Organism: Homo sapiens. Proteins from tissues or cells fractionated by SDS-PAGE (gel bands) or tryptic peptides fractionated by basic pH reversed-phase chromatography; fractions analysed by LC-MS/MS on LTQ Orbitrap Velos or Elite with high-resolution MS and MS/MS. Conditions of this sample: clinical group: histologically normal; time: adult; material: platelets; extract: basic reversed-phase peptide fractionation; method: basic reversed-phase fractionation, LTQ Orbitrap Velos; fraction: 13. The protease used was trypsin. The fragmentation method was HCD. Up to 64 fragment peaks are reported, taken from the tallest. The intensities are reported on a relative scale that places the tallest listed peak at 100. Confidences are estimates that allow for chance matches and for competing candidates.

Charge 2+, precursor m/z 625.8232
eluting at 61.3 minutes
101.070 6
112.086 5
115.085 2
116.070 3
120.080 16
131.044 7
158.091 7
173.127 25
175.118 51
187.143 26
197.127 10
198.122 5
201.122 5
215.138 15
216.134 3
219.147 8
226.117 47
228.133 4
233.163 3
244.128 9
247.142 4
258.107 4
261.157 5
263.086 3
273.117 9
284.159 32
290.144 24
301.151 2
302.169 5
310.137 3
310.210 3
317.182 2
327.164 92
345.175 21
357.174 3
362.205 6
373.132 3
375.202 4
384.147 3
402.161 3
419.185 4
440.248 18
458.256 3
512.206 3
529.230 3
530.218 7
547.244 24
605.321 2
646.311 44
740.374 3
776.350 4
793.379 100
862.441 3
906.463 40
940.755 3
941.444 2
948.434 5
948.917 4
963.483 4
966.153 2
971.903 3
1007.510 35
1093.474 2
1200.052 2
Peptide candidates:
- [Carbamyl]-SITLFVQEDR (prob. 0.99)
Mods: carbamylation on the N-terminus | Elemental formula: C54H87N15O19 | Monoisotopic mass: 1249.6303 Da | Error: +1.3 ppm | Intensity explained: 84% | Protein match: Thrombospondin-1 (THBS1, P07996) | Protein's organism: Homo sapiens | Order taken from the database: none
Annotated peaks:
- 101.070: imm. Q
- 112.086: imm. R-17
- 120.080: imm. F
- 131.044: b1
- 158.091: y1-17
- 175.118: y1
- 187.143: int. IT-28
- 197.127: int. IT-18
- 215.138: int. IT
- 216.134: a2
- 219.147: int. FV-28
- 226.117: b2-18
- 228.133: int. VQ
- 233.163: int. LF-28
- 244.128: b2
- 247.142: int. FV
- 258.107: int. QE
- 261.157: int. LF
- 273.117: y2-17
- 290.144: y2
- 317.182: a3
- 327.164: b3-18
- 345.175: b3
- 357.174: int. VQE
- 362.205: int. TLF
- 373.132: int. QED
- 375.202: int. FVQ
- 402.161: y3-17
- 419.185: y3
- 440.248: b4-18
- 458.256: b4
- 529.230: y4-18
- 530.218: y4-17
- 547.244: y4
- 605.321: b5
- 646.311: y5
- 776.350: y6-17
- 793.379: y6
- 906.463: y7
- 1007.510: y8